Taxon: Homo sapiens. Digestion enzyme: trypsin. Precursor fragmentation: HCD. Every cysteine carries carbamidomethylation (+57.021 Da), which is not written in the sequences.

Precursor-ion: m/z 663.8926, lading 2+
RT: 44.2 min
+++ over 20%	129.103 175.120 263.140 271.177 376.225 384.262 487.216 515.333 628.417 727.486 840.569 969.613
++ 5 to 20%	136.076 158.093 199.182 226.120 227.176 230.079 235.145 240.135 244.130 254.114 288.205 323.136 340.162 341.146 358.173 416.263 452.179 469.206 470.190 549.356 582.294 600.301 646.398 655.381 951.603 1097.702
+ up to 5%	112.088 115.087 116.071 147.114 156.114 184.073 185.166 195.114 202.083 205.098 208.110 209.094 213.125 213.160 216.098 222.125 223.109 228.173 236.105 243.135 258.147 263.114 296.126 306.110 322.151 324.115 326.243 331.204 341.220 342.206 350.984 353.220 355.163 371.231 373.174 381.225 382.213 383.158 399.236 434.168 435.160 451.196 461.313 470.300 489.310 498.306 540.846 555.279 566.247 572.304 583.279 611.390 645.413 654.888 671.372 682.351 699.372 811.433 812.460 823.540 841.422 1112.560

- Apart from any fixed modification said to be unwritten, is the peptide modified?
  No, none to report.

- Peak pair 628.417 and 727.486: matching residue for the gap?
  It works out to 99.069, which fits valine (V) (residue mass 99.068).

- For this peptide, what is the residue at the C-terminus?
  Arginine, R.

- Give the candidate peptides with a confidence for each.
  NDKELVLVQLR - near certain

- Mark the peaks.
  - 175.120: y1 +R
- 288.205: y2 +L
- 416.263: y3 +Q
- 515.333: y4 +V
- 628.417: y5 +L
- 727.486: y6 +V
- 840.569: y7 +L
- 969.613: y8 +E
- 1097.702: y9 +K
- 549.356: y9 2+
- 230.079: b2 +ND
- 358.173: b3 +K
- 487.216: b4 +E
- 600.301: b5 +L
- 699.372: b6 +V
- 812.460: b7 +L
- 158.093: y1-NH3
- 271.177: y2-NH3
- 399.236: y3-NH3
- 498.306: y4-NH3
- 611.390: y5-NH3
- 823.540: y7-NH3
- 951.603: y8-H2O
- 540.846: y9-NH3 2+
- 340.162: b3-H2O
- 341.146: b3-NH3
- 469.206: b4-H2O
- 470.190: b4-NH3
- 582.294: b5-H2O
- 583.279: b5-NH3
- 202.083: a2
- 572.304: a5
- 671.372: a6
- 654.888: precursor-H2O 2+
- 655.381: precursor-NH3 2+
- 185.166: LV-CO internal
- 213.160: LV internal
- 240.135: KE-H2O internal
- 243.135: EL internal
- 244.130: DK internal
- 258.147: KE internal
- 326.243: LVL internal
- 341.220: LVQ internal
- 342.206: ELV internal
- 353.220: KEL-H2O internal
- 355.163: DKE-H2O internal
- 371.231: KEL internal
- 373.174: DKE internal
- 470.300: KELV internal
- 112.088: imm(R-NH3)

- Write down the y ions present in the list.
  y1, y2, y3, y4, y5, y6, y7, y8 and y9.

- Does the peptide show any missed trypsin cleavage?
  Missed sites: 1, after K3.